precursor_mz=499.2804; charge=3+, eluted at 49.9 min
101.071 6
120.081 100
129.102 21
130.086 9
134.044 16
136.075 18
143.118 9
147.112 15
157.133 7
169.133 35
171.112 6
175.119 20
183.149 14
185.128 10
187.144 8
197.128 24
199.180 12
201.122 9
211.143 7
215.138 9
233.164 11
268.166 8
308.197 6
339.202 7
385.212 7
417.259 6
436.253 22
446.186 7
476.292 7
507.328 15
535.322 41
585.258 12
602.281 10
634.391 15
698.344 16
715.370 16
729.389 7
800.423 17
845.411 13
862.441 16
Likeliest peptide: VPPLGAVFLRPSQN(deam)
Assignment confidence: moderate, 80%
Runners-up: VPPLGAVFLRPSQ(deam)N (very weak, 15%)
Localization is not certain.
Annotated peaks (best match): 101.071: immonium Q, 120.081: immonium F, 134.044: y1, 143.118: internal LG-CO, 169.133: a2, 171.112: internal LG, 183.149: internal PL-CO, 197.128: b2, 211.143: internal PL, 268.166: internal PLG, 308.197: internal PPL, 339.202: internal PLGA, 417.259: internal FLR, 436.253: internal PPLGA, 446.186: y4, 507.328: a6, 535.322: b6, 585.258: y5-NH3, 602.281: y5, 634.391: b7, 698.344: y6-NH3, 715.370: y6, 845.411: y7-NH3, 862.441: y7

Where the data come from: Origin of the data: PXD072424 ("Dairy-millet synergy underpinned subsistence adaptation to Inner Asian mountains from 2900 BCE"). Recorded for this sample: organism: Homo sapiens; material: dental calculus; extract: EDTA demineralization, FASP tryptic digest. Digest: trypsin. The mass spectrometer used for acquisition was Q Exactive HF.